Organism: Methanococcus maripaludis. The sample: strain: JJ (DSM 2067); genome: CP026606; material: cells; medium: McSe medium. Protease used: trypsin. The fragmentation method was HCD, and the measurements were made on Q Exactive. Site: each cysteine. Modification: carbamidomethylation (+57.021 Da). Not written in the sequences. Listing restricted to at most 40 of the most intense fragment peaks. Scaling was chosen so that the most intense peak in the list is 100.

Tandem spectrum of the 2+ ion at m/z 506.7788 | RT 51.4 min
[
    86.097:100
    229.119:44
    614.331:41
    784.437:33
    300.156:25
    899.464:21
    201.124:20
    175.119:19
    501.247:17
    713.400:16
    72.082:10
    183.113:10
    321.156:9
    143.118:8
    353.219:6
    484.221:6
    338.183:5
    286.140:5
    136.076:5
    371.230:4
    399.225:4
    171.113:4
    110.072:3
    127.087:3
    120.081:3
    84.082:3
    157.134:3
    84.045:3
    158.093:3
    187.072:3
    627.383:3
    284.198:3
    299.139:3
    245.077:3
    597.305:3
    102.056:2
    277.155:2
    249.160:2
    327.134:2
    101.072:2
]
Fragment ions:
y1: 175.119
y2: 338.183
y3: 501.247
y4: 614.331
y5: 713.400
y6: 784.437
y7: 899.464
b2: 229.119
b3: 300.156
b4: 399.225
y1-NH3: 158.093
y2-NH3: 321.156
y3-NH3: 484.221
y4-NH3: 597.305
a2: 201.124
a4: 371.230
int AV-CO: 143.118
int AV: 171.113
int DA: 187.072
int IY-CO: 249.160
int IY: 277.155
int AVI: 284.198
int DAV: 286.140
int YY-CO: 299.139
int YY: 327.134
V immonium: 72.082
L/I immonium: 86.097
Y immonium: 136.076
Ranked matches: {"IDAVIYYR": 0.99}
Mods: none
Error: +4.1 ppm
Matched intensity: 90%
Bond coverage: 7 of 7
Stretches of unproven order: none